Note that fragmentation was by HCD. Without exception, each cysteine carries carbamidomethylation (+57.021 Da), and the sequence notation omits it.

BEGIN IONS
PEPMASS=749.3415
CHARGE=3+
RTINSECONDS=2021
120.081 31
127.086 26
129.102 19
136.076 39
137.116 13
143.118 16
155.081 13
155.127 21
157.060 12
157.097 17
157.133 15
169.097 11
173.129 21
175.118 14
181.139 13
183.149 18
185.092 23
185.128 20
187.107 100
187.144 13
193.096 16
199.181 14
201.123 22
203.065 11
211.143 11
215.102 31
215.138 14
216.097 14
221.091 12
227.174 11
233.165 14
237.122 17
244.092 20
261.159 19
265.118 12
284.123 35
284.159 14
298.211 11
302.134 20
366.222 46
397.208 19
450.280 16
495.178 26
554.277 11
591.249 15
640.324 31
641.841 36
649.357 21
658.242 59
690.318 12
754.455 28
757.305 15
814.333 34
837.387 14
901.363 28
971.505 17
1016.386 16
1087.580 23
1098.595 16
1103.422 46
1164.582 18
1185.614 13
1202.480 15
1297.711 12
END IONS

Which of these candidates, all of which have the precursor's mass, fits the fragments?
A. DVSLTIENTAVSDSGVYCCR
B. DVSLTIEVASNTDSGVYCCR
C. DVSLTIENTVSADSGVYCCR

The answer is A. Compare the matched b and y ions: 11 for A, 9 for B and 9 for C.

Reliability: 99%
Annotation: imm(Y) at 136.076, y1+ at 175.118, a2+ at 187.107, b2+ at 215.102, b3-H2O+ at 284.123, b3+ at 302.134, b4-H2O+ at 397.208, y3+ at 495.178, y4+ at 658.242, y5+ at 757.305, y6+ at 814.333, y7+ at 901.363, y8+ at 1016.386, y9+ at 1103.422, y10+ at 1202.480